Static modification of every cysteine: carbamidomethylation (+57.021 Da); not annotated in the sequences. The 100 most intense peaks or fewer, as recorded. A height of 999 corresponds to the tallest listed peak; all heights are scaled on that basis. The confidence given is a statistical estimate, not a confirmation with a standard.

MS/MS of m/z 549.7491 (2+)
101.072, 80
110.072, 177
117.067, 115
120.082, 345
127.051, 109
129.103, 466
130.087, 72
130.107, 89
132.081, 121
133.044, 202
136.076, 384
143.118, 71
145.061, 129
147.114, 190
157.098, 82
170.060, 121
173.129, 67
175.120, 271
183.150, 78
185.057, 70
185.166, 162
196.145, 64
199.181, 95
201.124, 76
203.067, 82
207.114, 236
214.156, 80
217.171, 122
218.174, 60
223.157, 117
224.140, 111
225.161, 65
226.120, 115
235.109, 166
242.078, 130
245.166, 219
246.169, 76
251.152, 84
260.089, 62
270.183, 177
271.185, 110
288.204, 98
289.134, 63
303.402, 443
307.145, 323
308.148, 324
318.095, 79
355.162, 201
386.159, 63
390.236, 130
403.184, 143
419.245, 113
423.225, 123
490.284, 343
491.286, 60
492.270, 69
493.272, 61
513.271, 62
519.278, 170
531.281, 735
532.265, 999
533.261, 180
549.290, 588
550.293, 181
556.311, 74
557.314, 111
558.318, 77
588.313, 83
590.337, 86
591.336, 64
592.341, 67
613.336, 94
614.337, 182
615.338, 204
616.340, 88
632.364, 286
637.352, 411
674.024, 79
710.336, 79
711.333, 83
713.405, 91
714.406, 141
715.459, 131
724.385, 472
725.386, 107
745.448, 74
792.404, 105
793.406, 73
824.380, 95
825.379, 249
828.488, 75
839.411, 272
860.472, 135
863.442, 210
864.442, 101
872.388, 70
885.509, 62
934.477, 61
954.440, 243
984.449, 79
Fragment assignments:
y6	724.39
y5	637.35
immonium F	120.08
y4	490.28
y7	839.41
y1	175.12
y8	954.44
b3-H2O	242.08
b2	145.06
a2	117.07
y3	419.25
b2-H2O	127.05
y6 iso1	725.39
y2	288.20
internal SDD	318.10
b3	260.09
y4 iso1	491.29
Likeliest peptide: GSDDSFAMIR
Probability: 0.99
Modifications: none | Mass error: +2.3 ppm | Explained intensity: 21% | Specificity: one end was not made by the enzyme

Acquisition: The analysed material came from Drosophila melanogaster. Protease for the digest: trypsin. The fragmentation method was HCD.